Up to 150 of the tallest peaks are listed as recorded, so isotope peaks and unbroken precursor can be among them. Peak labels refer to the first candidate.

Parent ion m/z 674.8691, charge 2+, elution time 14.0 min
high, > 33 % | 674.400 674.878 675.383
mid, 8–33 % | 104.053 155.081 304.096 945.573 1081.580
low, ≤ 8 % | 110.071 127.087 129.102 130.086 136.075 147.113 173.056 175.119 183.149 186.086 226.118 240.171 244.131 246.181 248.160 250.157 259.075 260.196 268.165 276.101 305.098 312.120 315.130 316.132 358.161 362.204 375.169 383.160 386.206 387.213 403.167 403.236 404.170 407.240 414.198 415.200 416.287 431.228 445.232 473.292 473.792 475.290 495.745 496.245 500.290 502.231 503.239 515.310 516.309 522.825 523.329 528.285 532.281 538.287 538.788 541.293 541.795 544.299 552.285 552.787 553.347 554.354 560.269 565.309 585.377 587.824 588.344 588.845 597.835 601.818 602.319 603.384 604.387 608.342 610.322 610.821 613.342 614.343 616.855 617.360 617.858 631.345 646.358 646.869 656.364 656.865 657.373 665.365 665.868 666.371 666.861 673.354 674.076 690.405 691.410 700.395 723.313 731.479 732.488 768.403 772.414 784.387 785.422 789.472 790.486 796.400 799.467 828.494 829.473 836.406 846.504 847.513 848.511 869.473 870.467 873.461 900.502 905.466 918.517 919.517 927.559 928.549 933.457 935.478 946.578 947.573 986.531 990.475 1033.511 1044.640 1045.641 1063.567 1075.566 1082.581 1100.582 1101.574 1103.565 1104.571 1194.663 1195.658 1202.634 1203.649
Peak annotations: 147.113 [y1 +K] | 246.181 [y2 +V] | 416.287 [y4 +GI] | 553.347 [y5 +H] | 690.405 [y6 +H] | 789.472 [y7 +V] | 918.517 [y8 +E] | 1081.580 [y9 +Y] | 541.293 [y9(2+)] | 1194.663 [y10 +I] | 597.835 [y10(2+)] | 646.358 [y11(2+) +P] | 155.081 [b2 +GP] | 268.165 [b3 +I] | 431.228 [b4 +Y] | 560.269 [b5 +E] | 796.400 [b7 +VH] | 933.457 [b8 +H] | 990.475 [b9 +G] | 495.745 [b9(2+)] | 1103.565 [b10 +I] | 552.285 [b10(2+)] | 1202.634 [b11 +V] | 601.818 [b11(2+)] | 129.102 [y1-18] | 130.086 [y1-17] | 900.502 [y8-18] | 1063.567 [y9-18] | 250.157 [b3-18] | 127.087 [a2] | 240.171 [a3] | 403.236 [a4] | 768.403 [a7] | 905.466 [a8] | 1075.566 [a10] | 665.868 [prec-18(2+)] | 407.240 [int HGIV] | 445.232 [int HHGI] | 503.239 [int EVHH] | 602.319 [int PIYEV] | 110.071 [immonium H] | 136.075 [immonium Y] | 496.245 [b9(2+) M+1] | 541.795 [y9(2+) M+1] | 552.787 [b10(2+) M+1] | 554.354 [y5 M+1] | 666.371 [prec-18(2+) M+1] | 691.410 [y6 M+1] | 919.517 [y8 M+1] | 1082.581 [y9 M+1] | 1104.571 [b10 M+1] | 1195.658 [y10 M+1]
Sequences that fit:
- GPIYEVHHGIVK: strong, 90%
Modifications: none
Chemical formula: C63H97N17O16
Calculated monoisotopic mass: 1347.7299 Da
Mass error: -4.6 ppm
From protein: DUF374 domain-containing protein (Amuc_1640, B2UM16)
Precursor neutral mass: 1347.724 Da

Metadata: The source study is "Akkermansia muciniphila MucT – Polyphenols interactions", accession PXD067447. Species sampled: Akkermansia muciniphila ATCC BAA-835. Sample details: strain: MucT (ATCC BAA-835); material: cells; medium: basal medium; treatment: vehicle control; time: 21 h. Enzyme: trypsin. The measurements used Orbitrap Exploris 480 as the mass spectrometer and HCD for fragmentation.